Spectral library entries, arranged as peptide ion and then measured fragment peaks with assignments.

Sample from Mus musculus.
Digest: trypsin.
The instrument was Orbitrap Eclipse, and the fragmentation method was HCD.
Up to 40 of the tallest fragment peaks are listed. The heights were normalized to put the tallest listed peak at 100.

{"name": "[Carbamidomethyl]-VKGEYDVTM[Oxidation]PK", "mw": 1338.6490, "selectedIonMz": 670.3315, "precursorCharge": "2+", "masses": [129.102, 991.473, 1055.470, 592.288, 244.166, 141.102, 240.171, 285.192, 428.287, 560.287, 638.331, 869.408, 1119.568, 492.249, 706.345, 1112.494, 391.202, 226.155, 591.320, 1183.576, 327.203, 595.153, 620.799, 805.405, 178.053, 301.188, 1048.495, 210.025, 527.319, 665.288, 580.385, 998.450, 147.112, 642.349, 934.449, 136.076, 812.315, 564.232, 593.213, 175.119], "heights": [100, 39, 38, 21, 21, 13, 11, 11, 10, 9, 9, 8, 7, 6, 5, 5, 5, 5, 5, 5, 5, 5, 5, 4, 4, 4, 4, 4, 4, 4, 4, 3, 3, 3, 3, 3, 3, 3, 3, 3], "label": ["a1", "y9-64", "y9", "y10^2+", "y2", "", "", "b2", "", "y10-64^2+", "precursor-64^2+", "y7", "y10-64", "y4", "y6", "", "y3", "y2-18", "y5", "y10", "y3-64", "", "", "y7-64", "", "", "", "", "y5-64", "", "", "y8", "y1", "y6-64", "y8-64", "imm(Y)", "", "", "", ""]}
Estimated probability: 0.90